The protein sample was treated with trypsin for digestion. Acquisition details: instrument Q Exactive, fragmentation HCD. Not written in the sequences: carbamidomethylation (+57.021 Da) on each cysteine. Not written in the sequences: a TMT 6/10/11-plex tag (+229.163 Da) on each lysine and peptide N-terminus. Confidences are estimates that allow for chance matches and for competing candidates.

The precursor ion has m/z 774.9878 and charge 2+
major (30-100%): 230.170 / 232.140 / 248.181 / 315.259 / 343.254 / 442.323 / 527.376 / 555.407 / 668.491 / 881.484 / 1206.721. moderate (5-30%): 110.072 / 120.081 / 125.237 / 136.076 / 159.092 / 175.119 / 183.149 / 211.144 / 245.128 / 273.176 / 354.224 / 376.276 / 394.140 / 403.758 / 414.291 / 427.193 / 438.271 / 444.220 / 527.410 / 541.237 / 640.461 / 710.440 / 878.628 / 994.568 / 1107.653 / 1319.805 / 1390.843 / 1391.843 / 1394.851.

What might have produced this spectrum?
1) IVILPLINPDGR [firm, 99%]

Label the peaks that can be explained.
mz,ion
175.119,y_1
183.149,int(LP-CO)
211.144,int(LP)
230.170,intact tag
232.140,y_2
315.259,a_1
343.254,b_1
427.193,y_4-NH3
438.271,int(PLIN)
442.323,b_2
444.220,y_4
527.410,a_3
541.237,y_5-NH3
555.407,b_3
668.491,b_4
878.628,b_6
881.484,y_8
994.568,y_9
1107.653,y_10
1206.721,y_11

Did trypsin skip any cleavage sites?
No site was missed.

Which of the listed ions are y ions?
y1, y2, y4, y8, y9, y10 and y11.

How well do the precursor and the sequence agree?
The error is +0.5 ppm relative to the theoretical m/z of 774.9874.